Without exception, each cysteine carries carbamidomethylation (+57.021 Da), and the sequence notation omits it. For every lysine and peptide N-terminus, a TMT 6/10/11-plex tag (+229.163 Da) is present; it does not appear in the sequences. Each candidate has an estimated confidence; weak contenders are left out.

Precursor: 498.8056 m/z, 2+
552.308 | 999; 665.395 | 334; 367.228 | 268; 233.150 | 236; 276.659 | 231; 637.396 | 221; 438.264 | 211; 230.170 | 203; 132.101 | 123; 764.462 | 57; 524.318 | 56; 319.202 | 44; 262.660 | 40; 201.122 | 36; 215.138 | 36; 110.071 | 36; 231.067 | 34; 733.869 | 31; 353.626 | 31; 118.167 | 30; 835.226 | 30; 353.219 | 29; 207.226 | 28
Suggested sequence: HANIVTL
Confidence: 0.99
Mods: only the fixed ones
Chemical formula: C42[13C]4H78N11[15N]O12
Monoisotopic mass: 995.5967 Da
Intensity explained: 84%
Backbone bonds with an ion: 6 of 6
Precursor neutral mass: 995.597 Da
Cleavage: one end was not made by the enzyme
Matched peaks:
552.308 | 999 = b3+; 665.395 | 334 = b4+; 367.228 | 268 = b1+; 233.150 | 236 = y2+; 276.659 | 231 = n/a; 637.396 | 221 = a4+; 438.264 | 211 = b2+; 230.170 | 203 = tag ion; 132.101 | 123 = y1+; 764.462 | 57 = b5+; 524.318 | 56 = a3+; 319.202 | 44 = n/a; 262.660 | 40 = n/a; 201.122 | 36 = int(VT); 215.138 | 36 = y2-H2O+; 110.071 | 36 = imm(H); 231.067 | 34 = n/a; 733.869 | 31 = n/a; 353.626 | 31 = n/a; 118.167 | 30 = n/a; 835.226 | 30 = n/a; 353.219 | 29 = n/a; 207.226 | 28 = n/a

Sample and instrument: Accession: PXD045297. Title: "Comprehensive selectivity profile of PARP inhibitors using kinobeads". The sample was sourced from Homo sapiens. Conditions of this sample: material: lysate mix of HEK293, K-562, HepG2 cells and placenta; method: kinobeads pull-down, TMT labelled. The digest was prepared with trypsin.